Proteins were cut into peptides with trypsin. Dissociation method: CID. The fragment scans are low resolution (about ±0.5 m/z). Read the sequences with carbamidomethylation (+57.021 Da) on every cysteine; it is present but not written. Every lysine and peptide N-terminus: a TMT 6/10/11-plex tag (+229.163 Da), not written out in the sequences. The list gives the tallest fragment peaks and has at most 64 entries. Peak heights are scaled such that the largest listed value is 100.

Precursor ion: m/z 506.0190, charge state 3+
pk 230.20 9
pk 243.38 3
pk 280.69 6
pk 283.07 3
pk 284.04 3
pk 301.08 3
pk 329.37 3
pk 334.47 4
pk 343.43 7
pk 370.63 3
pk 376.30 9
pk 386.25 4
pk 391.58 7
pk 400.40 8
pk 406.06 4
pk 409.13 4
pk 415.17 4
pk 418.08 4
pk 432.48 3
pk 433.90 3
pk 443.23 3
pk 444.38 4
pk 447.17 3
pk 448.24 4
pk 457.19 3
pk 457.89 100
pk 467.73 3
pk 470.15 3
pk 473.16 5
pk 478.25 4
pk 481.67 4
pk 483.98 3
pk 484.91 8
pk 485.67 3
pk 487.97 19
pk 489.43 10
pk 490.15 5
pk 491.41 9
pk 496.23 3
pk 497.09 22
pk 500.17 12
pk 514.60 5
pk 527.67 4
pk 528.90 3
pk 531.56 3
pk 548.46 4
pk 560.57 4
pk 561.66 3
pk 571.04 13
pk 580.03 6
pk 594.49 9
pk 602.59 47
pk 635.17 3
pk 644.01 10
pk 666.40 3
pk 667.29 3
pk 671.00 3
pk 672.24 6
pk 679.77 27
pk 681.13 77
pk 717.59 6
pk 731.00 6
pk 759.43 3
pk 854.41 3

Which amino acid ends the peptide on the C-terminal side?
Lysine (K).

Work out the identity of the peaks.
376.30 y1 +K, 489.43 y2 +L, 602.59 y3 +L, 717.59 y4 +D, 594.49 y6++ +KI, 329.37 b1 +V, 400.40 b3++ +KI, 457.89 b4++ +D, 571.04 b6++ +LL, 500.17 precursor-H2O+++

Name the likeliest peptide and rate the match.
VKIDLLK [0.95]

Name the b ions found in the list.
b1, b3, b4 and b6.

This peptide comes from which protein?
Syntaxin-8 (Stx8, O88983), residues 53 to 59.

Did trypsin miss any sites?
The missed-cleavage count is 1, with no cut after K2.

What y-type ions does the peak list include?
y1, y2, y3, y4 and y6.